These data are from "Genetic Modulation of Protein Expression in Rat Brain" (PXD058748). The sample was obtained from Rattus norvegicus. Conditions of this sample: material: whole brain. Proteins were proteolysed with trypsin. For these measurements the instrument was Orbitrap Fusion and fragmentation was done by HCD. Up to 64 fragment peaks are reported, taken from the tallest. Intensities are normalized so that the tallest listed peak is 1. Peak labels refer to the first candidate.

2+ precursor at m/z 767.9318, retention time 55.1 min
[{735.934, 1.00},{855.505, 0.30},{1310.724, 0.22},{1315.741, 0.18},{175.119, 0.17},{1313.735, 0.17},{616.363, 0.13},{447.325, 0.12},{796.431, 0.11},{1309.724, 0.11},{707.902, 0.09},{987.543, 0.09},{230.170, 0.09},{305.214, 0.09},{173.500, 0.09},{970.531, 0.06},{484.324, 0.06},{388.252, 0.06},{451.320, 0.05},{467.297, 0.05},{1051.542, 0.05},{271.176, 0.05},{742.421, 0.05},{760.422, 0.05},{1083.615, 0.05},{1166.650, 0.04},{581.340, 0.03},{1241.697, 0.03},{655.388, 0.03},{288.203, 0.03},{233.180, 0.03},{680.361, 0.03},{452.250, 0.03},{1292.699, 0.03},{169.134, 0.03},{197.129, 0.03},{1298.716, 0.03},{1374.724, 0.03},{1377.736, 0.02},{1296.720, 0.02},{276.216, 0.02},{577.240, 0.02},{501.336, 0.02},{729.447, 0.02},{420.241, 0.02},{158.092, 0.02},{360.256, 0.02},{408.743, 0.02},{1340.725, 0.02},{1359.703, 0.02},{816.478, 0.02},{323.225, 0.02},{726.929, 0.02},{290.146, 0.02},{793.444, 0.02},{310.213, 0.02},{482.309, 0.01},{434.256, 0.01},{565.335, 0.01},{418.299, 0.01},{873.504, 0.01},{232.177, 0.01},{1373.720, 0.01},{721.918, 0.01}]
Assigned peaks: y1 (175.119), y2 (288.203), y4 (484.324), y6 (655.388), y7 (742.421), y8 (855.505), y9 (970.531), y10 (1083.615), b1 (452.250), b2 (565.335), b3 (680.361), b4 (793.444), b7 (1051.542), y1-NH3 (158.092), y2-NH3 (271.176), y4-NH3 (467.297), y5-NH3 (581.340), b2-CH4SO (501.336), b3-CH4SO (616.363), b4-CH4SO (729.447), b5-CH4SO (816.478), b6-CH4SO (873.504), b7-CH4SO (987.543), p-CH4SO^2 (735.934), internal-PVL (310.213), whole tag (305.214)
Rank 1: [TMTpro]-M[Oxidation]IDLSGNPVLR
Probability: 0.99
Next best: n/a
Modifications: a TMTpro tag on the N-terminus and oxidation on M1; Elemental formula: C60[13C]7H116N16[15N]2O20S; Error: -1.2 ppm; Matched intensity: 56%; Bond coverage: 8 of 10; Taxon: Rattus norvegicus; Measured neutral mass: 1533.849 Da